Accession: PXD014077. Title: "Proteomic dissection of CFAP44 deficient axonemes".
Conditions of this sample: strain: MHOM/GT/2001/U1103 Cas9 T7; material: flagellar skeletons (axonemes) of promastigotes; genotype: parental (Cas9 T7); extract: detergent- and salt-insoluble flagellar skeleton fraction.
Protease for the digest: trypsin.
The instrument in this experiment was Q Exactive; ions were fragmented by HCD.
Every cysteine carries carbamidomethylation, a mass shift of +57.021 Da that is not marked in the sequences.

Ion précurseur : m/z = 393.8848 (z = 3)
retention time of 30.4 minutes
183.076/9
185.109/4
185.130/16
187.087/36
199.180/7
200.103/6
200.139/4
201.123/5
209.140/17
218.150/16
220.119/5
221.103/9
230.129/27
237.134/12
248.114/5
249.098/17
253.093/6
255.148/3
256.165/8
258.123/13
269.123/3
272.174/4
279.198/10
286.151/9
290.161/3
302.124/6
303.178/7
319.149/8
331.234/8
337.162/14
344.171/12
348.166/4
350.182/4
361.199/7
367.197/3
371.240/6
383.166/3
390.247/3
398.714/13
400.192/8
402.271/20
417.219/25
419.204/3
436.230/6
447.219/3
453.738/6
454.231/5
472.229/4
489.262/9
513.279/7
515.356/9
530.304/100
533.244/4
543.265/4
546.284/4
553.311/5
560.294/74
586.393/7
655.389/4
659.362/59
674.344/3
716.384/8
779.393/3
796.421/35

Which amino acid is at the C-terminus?
Arginine, written R.

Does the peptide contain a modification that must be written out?
No modifications to list.

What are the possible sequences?
#1 ALAQHVAQWR (near certain, 99%)

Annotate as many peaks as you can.
b(2) = 185.130, b(3) = 256.165, int(AQH) = 337.162, y(2)-NH3 = 344.171, y(2) = 361.199, b(4)-NH3 = 367.197, y(6)^2 = 398.714, int(AQHV) = 436.230, y(7)-NH3^2 = 454.231, y(3)-NH3 = 472.229, y(3) = 489.262, y(4)-NH3 = 543.265, y(4) = 560.294, y(5) = 659.362, y(6)-NH3 = 779.393, y(6) = 796.421

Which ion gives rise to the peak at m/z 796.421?
What appears at m/z 796.421 is y(6), namely the last 6 residues (HVAQWR), charge 1+.

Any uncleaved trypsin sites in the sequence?
None were missed.

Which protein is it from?
Proteasome regulatory non-ATP-ase subunit,putative (LMXM_19_1120, E9AS63), residues 384 to 393.

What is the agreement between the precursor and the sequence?
Calculation gives m/z 393.8842, hence an error of +1.4 ppm.